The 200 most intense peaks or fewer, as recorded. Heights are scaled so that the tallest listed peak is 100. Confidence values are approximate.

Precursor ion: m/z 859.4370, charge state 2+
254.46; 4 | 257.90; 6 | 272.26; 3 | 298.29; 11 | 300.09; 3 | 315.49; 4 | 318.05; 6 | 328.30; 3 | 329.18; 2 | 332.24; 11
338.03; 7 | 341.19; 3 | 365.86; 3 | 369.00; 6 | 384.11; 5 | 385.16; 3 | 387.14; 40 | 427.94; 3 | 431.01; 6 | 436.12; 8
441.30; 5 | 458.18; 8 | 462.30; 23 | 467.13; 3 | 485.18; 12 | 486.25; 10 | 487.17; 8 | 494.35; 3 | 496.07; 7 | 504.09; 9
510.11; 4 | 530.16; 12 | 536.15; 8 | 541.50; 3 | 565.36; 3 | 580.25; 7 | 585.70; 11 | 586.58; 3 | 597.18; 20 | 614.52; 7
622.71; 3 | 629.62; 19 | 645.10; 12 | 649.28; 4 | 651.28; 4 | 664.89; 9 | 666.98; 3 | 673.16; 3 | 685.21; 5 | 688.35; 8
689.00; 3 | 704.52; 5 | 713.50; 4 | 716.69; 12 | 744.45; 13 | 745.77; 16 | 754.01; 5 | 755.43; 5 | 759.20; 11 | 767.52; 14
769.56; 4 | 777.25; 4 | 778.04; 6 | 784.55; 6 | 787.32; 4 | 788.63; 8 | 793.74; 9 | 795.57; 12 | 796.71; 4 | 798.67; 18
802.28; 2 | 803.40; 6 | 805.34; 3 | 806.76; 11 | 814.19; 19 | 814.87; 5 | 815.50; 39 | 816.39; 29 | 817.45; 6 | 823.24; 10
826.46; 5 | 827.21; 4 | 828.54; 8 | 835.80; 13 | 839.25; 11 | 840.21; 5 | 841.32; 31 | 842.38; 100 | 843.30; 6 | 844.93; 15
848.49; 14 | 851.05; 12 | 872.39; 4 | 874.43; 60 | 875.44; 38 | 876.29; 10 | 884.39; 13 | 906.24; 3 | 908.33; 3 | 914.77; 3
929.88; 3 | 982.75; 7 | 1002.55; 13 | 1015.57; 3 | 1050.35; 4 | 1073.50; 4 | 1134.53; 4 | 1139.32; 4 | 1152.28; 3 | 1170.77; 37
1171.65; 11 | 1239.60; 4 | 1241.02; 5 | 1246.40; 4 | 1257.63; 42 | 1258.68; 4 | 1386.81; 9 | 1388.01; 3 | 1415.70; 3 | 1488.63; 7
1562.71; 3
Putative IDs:
1) MVTESPAKPSVEEASR - very strong, 99%
Calculated monoisotopic mass: 1716.8352 Da | Explained intensity: 25% | Bonds covered: 7 of 15 | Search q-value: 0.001 | Measured neutral mass: 1716.859 Da
Identified fragments: [(874.43, "y(8)+"), (1257.63, "y(12)+"), (875.44, "y(8)+ isotope"), (1170.77, "y(11)+"), (462.30, "y(4)+"), (629.62, "y(12)++"), (1002.55, "y(9)+"), (744.45, "y(14)++"), (530.16, "b(5)-H2O+"), (1171.65, "y(11)+ isotope"), (332.24, "b(3)+"), (1386.81, "y(13)+"), (688.35, "a(7)+"), (826.46, "b(8)-H2O+"), (1258.68, "y(12)+ isotope")]

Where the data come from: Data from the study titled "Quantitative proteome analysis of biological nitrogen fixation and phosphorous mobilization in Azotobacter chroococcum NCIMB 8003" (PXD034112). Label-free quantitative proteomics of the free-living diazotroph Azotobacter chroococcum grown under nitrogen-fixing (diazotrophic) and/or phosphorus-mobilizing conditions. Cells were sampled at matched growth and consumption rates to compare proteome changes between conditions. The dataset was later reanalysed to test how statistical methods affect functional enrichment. Experimental condition: organism: Azotobacter chroococcum; strain: NCIMB 8003; material: cells. The sample was digested using trypsin. Data were collected with CID fragmentation on Orbitrap Fusion. Expect fragment mass errors of up to 0.5 m/z.